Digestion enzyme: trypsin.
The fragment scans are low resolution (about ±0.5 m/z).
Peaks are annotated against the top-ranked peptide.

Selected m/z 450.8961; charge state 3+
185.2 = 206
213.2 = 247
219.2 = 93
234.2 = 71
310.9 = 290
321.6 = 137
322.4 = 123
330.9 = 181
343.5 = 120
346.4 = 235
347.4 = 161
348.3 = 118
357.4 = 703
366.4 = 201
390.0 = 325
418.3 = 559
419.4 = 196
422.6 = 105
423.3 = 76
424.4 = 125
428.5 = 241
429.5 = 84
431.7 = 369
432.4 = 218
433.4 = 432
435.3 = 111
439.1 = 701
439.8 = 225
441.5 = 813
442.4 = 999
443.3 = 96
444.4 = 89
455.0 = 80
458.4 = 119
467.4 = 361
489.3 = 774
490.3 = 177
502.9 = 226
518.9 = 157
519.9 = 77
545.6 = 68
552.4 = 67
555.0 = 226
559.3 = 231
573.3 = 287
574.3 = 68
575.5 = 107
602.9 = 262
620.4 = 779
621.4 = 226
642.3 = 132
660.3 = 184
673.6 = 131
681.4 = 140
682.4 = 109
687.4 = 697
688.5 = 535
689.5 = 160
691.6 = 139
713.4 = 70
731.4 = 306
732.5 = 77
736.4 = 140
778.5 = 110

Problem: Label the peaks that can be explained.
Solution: 234.2 y2 +SK, 418.3 y4 +AL, 489.3 y5 +A, 620.4 y6 +M, 310.9 y6++, 346.4 y7++ +A, 778.5 y8 +S, 390.0 y8++, 573.3 b5, 660.3 b6 +S, 330.9 b6++, 731.4 b7 +A, 366.4 b7++, 431.7 b8++ +M, 467.4 b9++ +A, 502.9 b10++ +A, 559.3 b11++ +L, 642.3 b6-H2O, 713.4 b7-H2O, 357.4 b7-H2O++, 458.4 b9-H2O++, 602.9 b12++ or y12-H2O++, 419.4 y4 13C, 490.3 y5 13C, 574.3 b5 13C, 621.4 y6 13C, 732.5 b7 13C

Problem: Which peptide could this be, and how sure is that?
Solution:
#1 KDPTMSAMAALSK, 99%

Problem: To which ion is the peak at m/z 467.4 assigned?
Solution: m/z 467.4 is assigned as b9++, that is, the first 9 residues (KDPTMSAMA), charge 2+.

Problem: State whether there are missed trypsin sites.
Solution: 1, on the C-terminal side of K1.

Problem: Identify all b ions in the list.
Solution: b5, b6, b7, b8, b9, b10 and b11.

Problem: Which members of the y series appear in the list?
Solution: y2, y4, y5, y6, y7 and y8.